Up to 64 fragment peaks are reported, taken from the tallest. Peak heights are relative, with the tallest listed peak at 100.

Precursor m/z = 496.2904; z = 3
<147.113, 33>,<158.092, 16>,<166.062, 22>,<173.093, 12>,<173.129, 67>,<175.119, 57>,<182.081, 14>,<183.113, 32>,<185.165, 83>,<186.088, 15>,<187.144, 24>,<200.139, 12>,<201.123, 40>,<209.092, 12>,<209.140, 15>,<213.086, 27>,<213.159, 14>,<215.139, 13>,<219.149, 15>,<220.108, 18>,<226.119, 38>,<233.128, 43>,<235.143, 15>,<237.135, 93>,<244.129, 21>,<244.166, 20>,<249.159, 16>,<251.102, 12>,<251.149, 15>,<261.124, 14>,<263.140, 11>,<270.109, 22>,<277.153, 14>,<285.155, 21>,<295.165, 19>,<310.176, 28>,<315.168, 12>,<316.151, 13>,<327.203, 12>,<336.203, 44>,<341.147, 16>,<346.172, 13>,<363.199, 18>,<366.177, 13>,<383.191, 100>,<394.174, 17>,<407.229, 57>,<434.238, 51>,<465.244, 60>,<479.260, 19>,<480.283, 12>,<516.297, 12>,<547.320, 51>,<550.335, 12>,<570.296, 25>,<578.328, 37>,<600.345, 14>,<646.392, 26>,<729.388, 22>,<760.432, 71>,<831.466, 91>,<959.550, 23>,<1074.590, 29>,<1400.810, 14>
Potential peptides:
* VISLDKANVLATSR (very strong)
PTMs: none
Formula: C64H115N19O21
Share of listed intensity explained: 37%
Bonds covered: 10 of 13
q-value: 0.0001
Observed mass: 1485.849 Da
Order taken from the database: V1-I2, S3-L4, T12-S13
Ions assigned: 175.119 is y1 | 363.199 is y3 | 434.238 is y4 | 547.320 is y5 | 646.392 is y6 | 760.432 is y7 | 831.466 is y8 | 959.550 is y9 | 480.283 is y9²⁺ | 1074.590 is y10 | 213.159 is b2 | 158.092 is y1-NH3 | 346.172 is y3-NH3 | 407.229 is y8-H2O²⁺ | 185.165 is a2 | 285.155 is internal ANV | 315.168 is internal DKA | 316.151 is internal SLD | 327.203 is internal NVL
Another precursor seems to contribute: VHVELPDQYPYK (3+, m/z 496.59): 147.113 is y1 | 237.135 is b2 | 310.176 is y2 | 336.203 is b3 | 465.244 is b4 | 570.296 is y4 | 578.328 is b5

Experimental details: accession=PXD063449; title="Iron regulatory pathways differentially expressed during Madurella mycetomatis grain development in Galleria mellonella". The sample material stems from Madurella mycetomatis. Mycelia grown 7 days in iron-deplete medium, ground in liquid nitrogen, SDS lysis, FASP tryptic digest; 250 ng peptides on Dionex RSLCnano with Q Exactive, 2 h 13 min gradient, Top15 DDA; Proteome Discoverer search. Conditions of this sample: strain: MM55; material: mycelia; treatment: iron limitation; time: 7 days; medium: iron-deplete yeast nitrogen base with glucose and glutamine, pH 6.5; extract: SDS lysate, FASP tryptic digest. Peptides were generated by digestion with trypsin. MS instrument: Q Exactive | fragmentation: HCD.